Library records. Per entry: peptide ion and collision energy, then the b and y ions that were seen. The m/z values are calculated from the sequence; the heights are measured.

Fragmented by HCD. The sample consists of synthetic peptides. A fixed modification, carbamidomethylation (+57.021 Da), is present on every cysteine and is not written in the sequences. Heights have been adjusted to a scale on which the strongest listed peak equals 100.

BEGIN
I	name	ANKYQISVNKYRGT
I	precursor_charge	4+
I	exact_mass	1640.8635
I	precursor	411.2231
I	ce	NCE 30
|| mz || intensity || ion ||
|| 1165.632 || 1 || y10 ||
|| 1037.574 || 9 || y9 ||
|| 924.490 || 22 || y8 ||
|| 837.458 || 12 || y7 ||
|| 738.389 || 75 || y6 ||
|| 728.899 || 4 || y12(2+) ||
|| 664.852 || 42 || y11(2+) ||
|| 624.346 || 37 || y5 ||
|| 605.304 || 11 || b5 ||
|| 583.320 || 14 || y10(2+) ||
|| 524.283 || 24 || y13(3+) ||
|| 519.291 || 40 || y9(2+) ||
|| 496.251 || 76 || y4 ||
|| 486.268 || 20 || y12(3+) ||
|| 477.246 || 15 || b4 ||
|| 462.749 || 100 || y8(2+) ||
|| 419.233 || 22 || y7(2+) ||
|| 403.214 || 3 || b7(2+) ||
|| 369.698 || 45 || y6(2+) ||
|| 333.188 || 13 || y3 ||
|| 314.182 || 4 || b3 ||
|| 312.677 || 9 || y5(2+) ||
|| 303.156 || 6 || b5(2+) ||
|| 239.126 || 2 || b4(2+) ||
|| 186.087 || 6 || b2 ||
|| 120.066 || 5 || y1 ||
END

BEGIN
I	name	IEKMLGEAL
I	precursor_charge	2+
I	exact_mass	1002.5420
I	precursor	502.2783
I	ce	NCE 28
|| mz || intensity || ion ||
|| 890.465 || 78 || y8 ||
|| 872.455 || 64 || b8 ||
|| 801.417 || 58 || b7 ||
|| 761.423 || 100 || y7 ||
|| 672.375 || 9 || b6 ||
|| 633.328 || 7 || y6 ||
|| 615.353 || 24 || b5 ||
|| 502.269 || 45 || b4 ||
|| 436.731 || 22 || b8(2+) ||
|| 401.212 || 17 || b7(2+) ||
|| 389.203 || 6 || y4 ||
|| 371.229 || 4 || b3 ||
|| 332.182 || 2 || y3 ||
|| 243.134 || 44 || b2 ||
|| 203.139 || 88 || y2 ||
|| 132.102 || 98 || y1 ||
END

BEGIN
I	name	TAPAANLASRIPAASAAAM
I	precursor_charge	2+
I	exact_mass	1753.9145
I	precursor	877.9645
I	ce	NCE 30
|| mz || intensity || ion ||
|| 1534.834 || 1 || b17 ||
|| 1463.797 || 3 || b16 ||
|| 1392.759 || 4 || b15 ||
|| 1305.727 || 8 || b14 ||
|| 1234.690 || 5 || b13 ||
|| 1066.600 || 100 || b11 ||
|| 953.516 || 13 || b10 ||
|| 803.439 || 1 || b18(2+) ||
|| 802.413 || 1 || y9 ||
|| 767.920 || 2 || b17(2+) ||
|| 732.402 || 2 || b16(2+) ||
|| 696.883 || 3 || b15(2+) ||
|| 689.329 || 23 || y8 ||
|| 653.367 || 6 || b14(2+) ||
|| 617.849 || 3 || b13(2+) ||
|| 582.330 || 3 || b12(2+) ||
|| 533.804 || 4 || b11(2+) ||
|| 521.239 || 1 || y6 ||
|| 477.262 || 7 || b10(2+) ||
|| 450.202 || 2 || y5 ||
|| 363.170 || 1 || y4 ||
|| 292.133 || 2 || y3 ||
|| 221.095 || 6 || y2 ||
|| 150.058 || 6 || y1 ||
END

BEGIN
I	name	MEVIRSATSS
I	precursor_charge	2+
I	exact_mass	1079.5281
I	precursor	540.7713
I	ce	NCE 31
|| mz || intensity || ion ||
|| 975.493 || 10 || b9 ||
|| 949.495 || 38 || y9 ||
|| 888.461 || 32 || b8 ||
|| 820.452 || 100 || y8 ||
|| 787.413 || 19 || b7 ||
|| 721.384 || 46 || y7 ||
|| 716.376 || 4 || b6 ||
|| 629.344 || 9 || b5 ||
|| 608.300 || 22 || y6 ||
|| 488.250 || 3 || b9(2+) ||
|| 444.734 || 3 || b8(2+) ||
|| 394.210 || 4 || b7(2+) ||
|| 360.159 || 23 || b3 ||
|| 294.130 || 4 || y3 ||
|| 261.090 || 90 || b2 ||
|| 193.082 || 28 || y2 ||
|| 106.050 || 11 || y1 ||
END

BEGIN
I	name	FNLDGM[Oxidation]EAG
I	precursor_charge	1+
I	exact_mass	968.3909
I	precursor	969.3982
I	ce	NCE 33
|| mz || intensity || ion ||
|| 823.329 || 7 || b7 ||
|| 708.287 || 7 || y7 ||
|| 694.286 || 14 || b6 ||
|| 547.251 || 8 || b5 ||
|| 490.230 || 18 || b4 ||
|| 423.154 || 10 || y4 ||
|| 375.203 || 14 || b3 ||
|| 276.119 || 6 || y3 ||
|| 262.119 || 100 || b2 ||
END

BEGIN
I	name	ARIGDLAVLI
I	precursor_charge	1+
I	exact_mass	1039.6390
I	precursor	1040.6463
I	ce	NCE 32
|| mz || intensity || ion ||
|| 909.552 || 14 || b9 ||
|| 796.468 || 9 || b8 ||
|| 697.399 || 7 || b7 ||
|| 626.362 || 6 || b6 ||
|| 513.278 || 100 || b5 ||
|| 341.230 || 2 || b3 ||
|| 228.146 || 5 || b2 ||
END

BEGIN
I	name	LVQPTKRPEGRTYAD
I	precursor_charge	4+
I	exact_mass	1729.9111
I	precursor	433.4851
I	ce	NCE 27
|| mz || intensity || ion ||
|| 695.857 || 100 || y12(2+) ||
|| 647.331 || 4 || y11(2+) ||
|| 596.807 || 3 || y10(2+) ||
|| 553.819 || 2 || b10(2+) ||
|| 539.950 || 27 || y14(3+) ||
|| 533.298 || 12 || b14(3+) ||
|| 509.619 || 6 || b13(3+) ||
|| 506.927 || 3 || y13(3+) ||
|| 464.241 || 15 || y12(3+) ||
|| 341.218 || 2 || b3 ||
|| 213.160 || 6 || b2 ||
|| 205.082 || 2 || y2 ||
|| 134.045 || 12 || y1 ||
END

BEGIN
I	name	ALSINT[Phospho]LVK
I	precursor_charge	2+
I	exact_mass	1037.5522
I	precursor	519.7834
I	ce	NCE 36
|| mz || intensity || ion ||
|| 854.438 || 100 || y7 ||
|| 767.406 || 18 || y6 ||
|| 654.322 || 29 || y5 ||
|| 359.265 || 31 || y3 ||
|| 272.160 || 17 || b3 ||
|| 246.181 || 28 || y2 ||
|| 185.128 || 93 || b2 ||
|| 147.113 || 61 || y1 ||
END

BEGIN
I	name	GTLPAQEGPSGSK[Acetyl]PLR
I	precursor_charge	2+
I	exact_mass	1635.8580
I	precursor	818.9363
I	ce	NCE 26
|| mz || intensity || ion ||
|| 1365.712 || 12 || y13 ||
|| 1268.659 || 4 || y12 ||
|| 1252.617 || 1 || b13 ||
|| 1197.622 || 6 || y11 ||
|| 1069.564 || 15 || y10 ||
|| 940.521 || 27 || y9 ||
|| 883.500 || 13 || y8 ||
|| 754.373 || 1 || b8 ||
|| 739.902 || 14 || y14(2+) ||
|| 699.415 || 3 || y6 ||
|| 697.352 || 3 || b7 ||
|| 683.360 || 100 || y13(2+) ||
|| 675.338 || 2 || b14(2+) ||
|| 642.393 || 1 || y5 ||
|| 599.315 || 4 || y11(2+) ||
|| 568.309 || 2 || b6 ||
|| 555.361 || 2 || y4 ||
|| 385.256 || 8 || y3 ||
|| 175.119 || 2 || y1 ||
END

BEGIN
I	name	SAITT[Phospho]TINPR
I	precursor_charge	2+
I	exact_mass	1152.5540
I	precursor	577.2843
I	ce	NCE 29
|| mz || intensity || ion ||
|| 995.492 || 11 || y8 ||
|| 882.408 || 100 || y7 ||
|| 781.360 || 34 || y6 ||
|| 499.299 || 29 || y4 ||
|| 498.250 || 10 || y8(2+) ||
|| 441.708 || 18 || y7(2+) ||
|| 391.184 || 4 || y6(2+) ||
|| 386.215 || 56 || y3 ||
|| 373.208 || 18 || b4 ||
|| 272.172 || 40 || y2 ||
|| 175.119 || 6 || y1 ||
|| 159.076 || 25 || b2 ||
END

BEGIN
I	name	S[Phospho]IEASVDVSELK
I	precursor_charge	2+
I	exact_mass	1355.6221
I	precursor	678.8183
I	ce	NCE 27
|| mz || intensity || ion ||
|| 1210.524 || 4 || b11 ||
|| 1076.547 || 69 || y10 ||
|| 947.504 || 100 || y9 ||
|| 876.467 || 84 || y8 ||
|| 789.435 || 34 || y7 ||
|| 690.367 || 48 || y6 ||
|| 538.777 || 5 || y10(2+) ||
|| 476.271 || 21 || y4 ||
|| 410.132 || 17 || b3 ||
|| 389.239 || 6 || y3 ||
|| 281.090 || 10 || b2 ||
|| 260.197 || 20 || y2 ||
|| 147.113 || 18 || y1 ||
END